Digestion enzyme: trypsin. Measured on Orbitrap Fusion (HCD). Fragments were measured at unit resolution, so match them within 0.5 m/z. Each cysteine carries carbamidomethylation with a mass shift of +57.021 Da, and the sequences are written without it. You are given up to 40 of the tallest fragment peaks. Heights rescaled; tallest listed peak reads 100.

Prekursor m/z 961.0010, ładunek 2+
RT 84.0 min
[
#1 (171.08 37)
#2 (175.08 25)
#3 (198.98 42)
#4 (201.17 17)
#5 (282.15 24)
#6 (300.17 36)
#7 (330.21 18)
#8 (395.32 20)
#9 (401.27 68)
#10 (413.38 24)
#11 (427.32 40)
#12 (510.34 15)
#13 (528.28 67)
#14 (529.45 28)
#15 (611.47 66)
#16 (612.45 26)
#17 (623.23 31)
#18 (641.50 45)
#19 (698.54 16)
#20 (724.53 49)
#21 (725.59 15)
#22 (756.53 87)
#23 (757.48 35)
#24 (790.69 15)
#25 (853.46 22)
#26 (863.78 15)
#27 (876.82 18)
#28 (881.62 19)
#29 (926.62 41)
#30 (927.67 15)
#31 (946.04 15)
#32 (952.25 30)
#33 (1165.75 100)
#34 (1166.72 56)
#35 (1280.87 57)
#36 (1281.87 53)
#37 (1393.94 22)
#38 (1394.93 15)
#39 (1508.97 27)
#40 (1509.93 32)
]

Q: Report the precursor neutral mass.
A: It comes to 1919.987 Da, via (m/z − 1.00728) × 2.

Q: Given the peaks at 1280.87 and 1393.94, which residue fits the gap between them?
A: Delta = 113.07; match: leucine or isoleucine (L/I) (residue mass 113.08).

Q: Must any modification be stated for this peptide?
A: No, there is none to report.

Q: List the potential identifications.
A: TPTLDIDPAASDLPLPER, 0.99

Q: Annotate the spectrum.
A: 175.08 = y1, 401.27 = y3, 611.47 = y5, 724.53 = y6, 926.62 = y8, 1165.75 = y11, 1280.87 = y12, 1393.94 = y13, 1508.97 = y14, 300.17 = b3, 413.38 = b4, 528.28 = b5, 641.50 = b6, 756.53 = b7, 853.46 = b8, 282.15 = b3-H2O, 395.32 = b4-H2O, 510.34 = b5-H2O, 171.08 = a2, 952.25 = prec-H2O^2, 529.45 = b5 isotope, 612.45 = y5 isotope, 725.59 = y6 isotope, 757.48 = b7 isotope, 927.67 = y8 isotope, 1166.72 = y11 isotope, 1281.87 = y12 isotope, 1394.93 = y13 isotope

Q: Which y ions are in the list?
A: y1, y3, y5, y6, y8, y11, y12, y13 and y14.

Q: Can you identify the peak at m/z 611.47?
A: You are looking at y5 at m/z 611.47, which corresponds to the last 5 residues (PLPER), charge 1+.

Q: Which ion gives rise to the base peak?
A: The peak at m/z 1165.75 comes from y11, that is, the last 11 residues (PAASDLPLPER), charge 1+.

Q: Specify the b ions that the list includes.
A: b3, b4, b5, b6, b7 and b8.